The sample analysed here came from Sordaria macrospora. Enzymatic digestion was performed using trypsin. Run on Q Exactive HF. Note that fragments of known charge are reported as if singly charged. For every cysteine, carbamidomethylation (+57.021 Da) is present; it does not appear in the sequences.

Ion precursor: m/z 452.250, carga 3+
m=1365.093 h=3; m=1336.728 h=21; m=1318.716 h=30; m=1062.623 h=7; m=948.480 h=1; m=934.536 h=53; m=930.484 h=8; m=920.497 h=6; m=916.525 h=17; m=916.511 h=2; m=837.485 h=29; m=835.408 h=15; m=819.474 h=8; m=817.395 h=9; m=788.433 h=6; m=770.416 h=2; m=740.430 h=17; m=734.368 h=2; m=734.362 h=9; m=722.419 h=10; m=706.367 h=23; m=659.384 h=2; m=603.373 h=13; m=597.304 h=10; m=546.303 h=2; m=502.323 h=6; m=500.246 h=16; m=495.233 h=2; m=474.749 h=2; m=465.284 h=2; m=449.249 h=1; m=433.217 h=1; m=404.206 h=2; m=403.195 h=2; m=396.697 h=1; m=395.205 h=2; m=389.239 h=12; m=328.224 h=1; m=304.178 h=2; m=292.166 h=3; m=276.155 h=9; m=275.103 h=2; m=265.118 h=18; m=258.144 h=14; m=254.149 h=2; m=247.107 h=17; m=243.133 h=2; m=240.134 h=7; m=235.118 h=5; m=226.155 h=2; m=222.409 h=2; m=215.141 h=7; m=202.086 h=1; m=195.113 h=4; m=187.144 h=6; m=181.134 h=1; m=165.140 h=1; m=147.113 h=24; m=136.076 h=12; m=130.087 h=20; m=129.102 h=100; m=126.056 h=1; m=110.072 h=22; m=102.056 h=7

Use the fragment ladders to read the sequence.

Neutral mass 1353.728 Da (precursor m/z 452.250, 3+).

The y series is read from the C-terminus and starts from water plus a proton (19.018):
y1 147.113: +128.095 = K
y2 276.155: +129.042 = E
y3 389.239: +113.084 = L/I
y4 502.323: +113.084 = L/I
y5 603.373: +101.050 = T
y6 740.430: +137.057 = H
y7 837.485: +97.055 = P
y8 934.536: +97.051 = P
y9 1062.623: +128.087 = K
Remainder from the last y ion to MH+: 292.11 = a gap that may be E + Y (this step gives no order)

From these steps alone: <292.11>KPPHTLLEK. Any L could be I.

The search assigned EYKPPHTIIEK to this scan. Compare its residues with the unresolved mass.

292.11 Da is EY, whose residues add up to 292.106.
Calculated mass 1353.729 Da; observed 1353.728 Da.

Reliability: secure
Fragment matches: y1-H2O (129.102), y8 (934.536), y7 (837.485), y1 (147.113), Imm-H (110.072), y1-NH3 (130.087), a2 (265.118), y8-H2O (916.525), y6 (740.430), b4-H2O (500.246), b7-H2O (835.408), y2-H2O (258.144), y5 (603.373), Imm-Y (136.076), y3 (389.239), b5-H2O (597.304), y6-H2O (722.419), b6-H2O (734.362), y2 (276.155), y7-H2O (819.474), TI internal (215.141), a1 (102.056), y9 (1062.623), TI-CO internal (187.144), y4 (502.323), PH internal (235.118), PP internal (195.113), YK internal (292.166), PPHTI internal (546.303), IE internal (243.133), KP internal (226.155), b3-H2O (403.195), b8-H2O^2 (474.749), b2-H2O (275.103), PPHTII internal (659.384), HTII internal (465.284), TII internal (328.224), PHTI internal (449.249), PPHT internal (433.217)